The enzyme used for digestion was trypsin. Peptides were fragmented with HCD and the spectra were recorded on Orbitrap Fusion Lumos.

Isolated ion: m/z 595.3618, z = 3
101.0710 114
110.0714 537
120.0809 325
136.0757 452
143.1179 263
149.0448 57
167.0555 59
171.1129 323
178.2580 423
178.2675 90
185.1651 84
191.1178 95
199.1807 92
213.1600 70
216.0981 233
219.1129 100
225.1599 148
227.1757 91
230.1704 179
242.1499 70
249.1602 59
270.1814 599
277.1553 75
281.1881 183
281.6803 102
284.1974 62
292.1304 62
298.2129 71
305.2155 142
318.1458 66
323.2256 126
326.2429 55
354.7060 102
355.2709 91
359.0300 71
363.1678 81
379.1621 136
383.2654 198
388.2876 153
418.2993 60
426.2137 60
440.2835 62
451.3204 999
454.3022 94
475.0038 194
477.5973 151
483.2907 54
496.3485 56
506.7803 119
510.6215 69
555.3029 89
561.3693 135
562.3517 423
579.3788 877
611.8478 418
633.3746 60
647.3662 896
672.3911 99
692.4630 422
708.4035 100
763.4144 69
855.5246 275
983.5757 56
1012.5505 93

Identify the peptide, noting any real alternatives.
GLVLIAFSQYLQK(+304.21) (confidence 99%)

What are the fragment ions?
imm. Q 101.0710, imm. F 120.0809, imm. Y 136.0757, a2 143.1179, b2 171.1129, LV-28 internal 185.1651, AF-28 internal 191.1178, LI-28 internal 199.1807, LV internal 213.1600, SQ internal 216.0981, AF internal 219.1129, LI internal 227.1757, LQ internal 242.1499, YL-28 internal 249.1602, b3 270.1814, YL internal 277.1553, y2-17^2+ 281.6803, QY internal 292.1304, LIA internal 298.2129, whole tag 305.2155, LVL internal 326.2429, a4 355.2709, FSQ internal 363.1678, SQY internal 379.1621, b4 383.2654, y1 451.3204, b5 496.3485, y2-18 561.3693, y2-17 562.3517, y2 579.3788, y3 692.4630, y4 855.5246, y5 983.5757